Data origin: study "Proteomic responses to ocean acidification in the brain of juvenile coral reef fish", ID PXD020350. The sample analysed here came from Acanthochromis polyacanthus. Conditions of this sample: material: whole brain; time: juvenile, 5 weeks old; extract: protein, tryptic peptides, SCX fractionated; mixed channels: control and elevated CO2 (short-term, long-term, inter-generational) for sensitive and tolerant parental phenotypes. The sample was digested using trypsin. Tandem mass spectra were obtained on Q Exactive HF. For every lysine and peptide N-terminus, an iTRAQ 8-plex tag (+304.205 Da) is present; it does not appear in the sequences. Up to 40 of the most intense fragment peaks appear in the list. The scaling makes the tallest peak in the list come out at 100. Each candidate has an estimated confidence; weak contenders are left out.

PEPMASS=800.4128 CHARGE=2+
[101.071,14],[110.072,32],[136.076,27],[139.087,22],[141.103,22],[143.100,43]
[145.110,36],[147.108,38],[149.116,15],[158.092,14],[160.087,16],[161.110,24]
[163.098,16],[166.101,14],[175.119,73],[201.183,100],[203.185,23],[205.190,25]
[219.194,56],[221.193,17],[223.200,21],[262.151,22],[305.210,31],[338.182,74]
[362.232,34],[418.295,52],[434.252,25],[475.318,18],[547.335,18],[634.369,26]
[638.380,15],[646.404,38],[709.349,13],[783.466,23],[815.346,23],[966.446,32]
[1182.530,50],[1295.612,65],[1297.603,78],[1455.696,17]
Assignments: 338.182 = y(2) | 175.119 = y(1) | 418.295 = b(1) | 1182.530 = y(9) | 966.446 = y(7) | 305.210 = intact tag | 136.076 = Y immonium | 634.369 = b(3) | 101.071 = Q immonium | 158.092 = y(1)-NH3 | 709.349 = y(5)
Proposed sequence: LTDQELEEYR, confident
Modifications: only the fixed ones
Formula: C62[13C]7H110N17[15N]O25
Calculated monoisotopic mass: 1598.8095 Da
Error: +1.0 ppm
Bond coverage: 5 of 9
Precursor neutral mass: 1598.811 Da